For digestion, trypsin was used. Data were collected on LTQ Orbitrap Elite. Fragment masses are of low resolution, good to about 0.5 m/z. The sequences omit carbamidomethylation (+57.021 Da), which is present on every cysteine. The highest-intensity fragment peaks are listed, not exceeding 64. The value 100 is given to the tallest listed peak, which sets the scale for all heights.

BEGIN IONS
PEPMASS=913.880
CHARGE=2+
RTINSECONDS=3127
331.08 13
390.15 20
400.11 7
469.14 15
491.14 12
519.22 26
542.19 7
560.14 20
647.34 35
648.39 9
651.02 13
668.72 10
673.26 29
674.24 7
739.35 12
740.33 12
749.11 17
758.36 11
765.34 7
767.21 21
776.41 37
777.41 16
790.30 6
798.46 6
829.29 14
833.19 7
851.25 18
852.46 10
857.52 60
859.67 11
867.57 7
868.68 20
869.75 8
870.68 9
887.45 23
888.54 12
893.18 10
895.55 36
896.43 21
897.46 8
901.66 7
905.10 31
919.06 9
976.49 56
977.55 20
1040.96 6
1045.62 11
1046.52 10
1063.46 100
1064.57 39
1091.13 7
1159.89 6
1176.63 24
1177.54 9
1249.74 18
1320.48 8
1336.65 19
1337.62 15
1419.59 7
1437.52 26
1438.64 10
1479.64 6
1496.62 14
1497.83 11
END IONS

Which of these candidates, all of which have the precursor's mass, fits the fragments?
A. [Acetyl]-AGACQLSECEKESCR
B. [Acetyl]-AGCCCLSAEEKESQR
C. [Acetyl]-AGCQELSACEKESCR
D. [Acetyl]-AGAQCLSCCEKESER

[Acetyl]-AGCCCLSAEEKESQR, candidate B. Matched b and y ions: 3 for A, 19 for B, 6 for C and 5 for D.

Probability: 0.99
Assignments: b3 = 331.08, y3 = 390.15, b4 = 491.14, y4 = 519.22, y5 = 647.34, y5 13C = 648.39, b5 = 651.02, y11++ = 668.72, y6-H2O = 758.36, y6 = 776.41, y6 13C = 777.41, y13++ = 829.29, b7-H2O = 833.19, b7 = 851.25, y14++ = 857.52, y7-H2O = 887.45, y7-H2O 13C = 888.54, parent-H2O++ = 905.10, y8 = 976.49, y8 13C = 977.55, y9 = 1063.46, y9 13C = 1064.57, y10 = 1176.63, y10 13C = 1177.54, y11 = 1336.65, y11 13C = 1337.62, b12-H2O = 1419.59, b12 = 1437.52, b12 13C = 1438.64, y12-NH3 = 1479.64, y12 = 1496.62